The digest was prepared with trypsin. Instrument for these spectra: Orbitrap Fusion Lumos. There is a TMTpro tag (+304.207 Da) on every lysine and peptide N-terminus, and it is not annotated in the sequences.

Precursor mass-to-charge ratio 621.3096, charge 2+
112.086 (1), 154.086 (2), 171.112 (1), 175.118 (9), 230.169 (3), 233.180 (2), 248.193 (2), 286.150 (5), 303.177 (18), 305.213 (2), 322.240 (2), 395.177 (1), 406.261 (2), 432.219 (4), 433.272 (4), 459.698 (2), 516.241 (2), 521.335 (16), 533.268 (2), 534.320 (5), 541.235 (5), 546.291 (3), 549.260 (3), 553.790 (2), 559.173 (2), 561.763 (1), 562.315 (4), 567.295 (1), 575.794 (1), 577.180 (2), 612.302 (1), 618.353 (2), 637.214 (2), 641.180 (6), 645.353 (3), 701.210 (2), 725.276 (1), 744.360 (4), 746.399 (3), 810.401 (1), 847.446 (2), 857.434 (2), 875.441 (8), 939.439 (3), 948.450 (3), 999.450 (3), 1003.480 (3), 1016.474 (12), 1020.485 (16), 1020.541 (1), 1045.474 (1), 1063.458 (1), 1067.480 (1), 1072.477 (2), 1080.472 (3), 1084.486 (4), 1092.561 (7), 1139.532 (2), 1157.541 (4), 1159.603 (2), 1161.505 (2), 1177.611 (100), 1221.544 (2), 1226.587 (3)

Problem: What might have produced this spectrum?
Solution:
- EQM[+15.9949]TEQR - 98%

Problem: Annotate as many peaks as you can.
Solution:
mz,ion
303.18,y2
175.12,y1
875.44,b5-CH4SO
286.15,y2-NH3
534.32,a2
432.22,y3
562.32,b2
744.36,y6-CH4SO
645.35,b3-CH4SO
939.44,b5
746.40,b4-CH4SO
305.21,tag ion
406.26,a1
533.27,y4
516.24,y4-NH3
112.09,imm. R-NH3
612.30,precursor-H2O++
810.40,b4

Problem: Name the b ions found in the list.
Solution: b2, b4 and b5.

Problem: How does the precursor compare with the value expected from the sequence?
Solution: By calculation the m/z is 621.3094, which means an error of +0.3 ppm.

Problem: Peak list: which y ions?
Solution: y1, y2, y3 and y4.